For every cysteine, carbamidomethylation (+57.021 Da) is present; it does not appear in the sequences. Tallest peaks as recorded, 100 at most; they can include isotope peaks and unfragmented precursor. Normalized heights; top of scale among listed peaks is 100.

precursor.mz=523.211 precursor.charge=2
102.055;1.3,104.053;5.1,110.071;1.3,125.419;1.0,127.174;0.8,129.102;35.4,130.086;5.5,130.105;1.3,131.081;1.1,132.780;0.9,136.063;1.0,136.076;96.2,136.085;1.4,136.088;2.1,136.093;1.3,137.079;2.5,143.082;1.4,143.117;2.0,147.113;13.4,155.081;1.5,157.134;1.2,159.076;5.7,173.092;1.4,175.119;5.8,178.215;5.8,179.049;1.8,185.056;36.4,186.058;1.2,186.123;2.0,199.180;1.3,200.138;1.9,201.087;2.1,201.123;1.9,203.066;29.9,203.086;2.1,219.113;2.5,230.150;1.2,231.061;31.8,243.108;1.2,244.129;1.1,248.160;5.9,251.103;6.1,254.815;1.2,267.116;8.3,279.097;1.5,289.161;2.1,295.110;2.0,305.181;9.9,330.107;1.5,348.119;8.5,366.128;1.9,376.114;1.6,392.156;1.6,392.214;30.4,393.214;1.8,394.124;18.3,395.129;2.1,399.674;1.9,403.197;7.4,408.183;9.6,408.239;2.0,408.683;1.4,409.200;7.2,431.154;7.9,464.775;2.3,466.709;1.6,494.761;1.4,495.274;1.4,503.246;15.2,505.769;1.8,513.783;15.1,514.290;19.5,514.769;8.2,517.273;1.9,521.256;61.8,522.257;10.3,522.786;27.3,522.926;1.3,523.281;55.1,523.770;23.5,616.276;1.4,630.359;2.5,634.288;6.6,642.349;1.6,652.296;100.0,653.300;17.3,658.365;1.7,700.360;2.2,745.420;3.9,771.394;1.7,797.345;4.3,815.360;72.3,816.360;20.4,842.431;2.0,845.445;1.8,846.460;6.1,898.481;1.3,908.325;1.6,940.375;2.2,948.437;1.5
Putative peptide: DDYMESGTK
Confidence: 0.99
Formula: C42H64N10O19S
Calculated mass: 1044.4070 Da
Explained intensity: 68%
Backbone bonds with an ion: 7 of 8
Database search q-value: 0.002
Residues whose order the peaks leave open: none
Ions assigned:
102.055	imm E
104.053	imm M
129.102	y1-H2O+
130.086	y1-NH3+
130.105	y1-H2O+ 13C
131.081	int GT-CO
136.076	imm Y
147.113	y1+
159.076	int GT
203.066	a2+
230.150	y2-H2O+
231.061	b2+
248.160	y2+
251.103	int DY-CO
267.116	int YM-CO
279.097	int DY
295.110	int YM
305.181	y3+
330.107	int MES-H2O
348.119	int MES
366.128	a3+
376.114	b3-H2O+
392.214	y4+
393.214	y4+ 13C
394.124	b3+
395.129	b3+ 13C
399.674	y7-NH3++
408.183	y7++
408.683	y7++ 13C
503.246	y5-H2O+
521.256	y5+
522.257	y5+ 13C
634.288	y6-H2O+
652.296	y6+
653.300	y6+ 13C
797.345	y7-H2O+
815.360	y7+
816.360	y7+ 13C

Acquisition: Precursors were fragmented using HCD; instrument: Orbitrap Fusion ETD. The peptides are synthetic standards.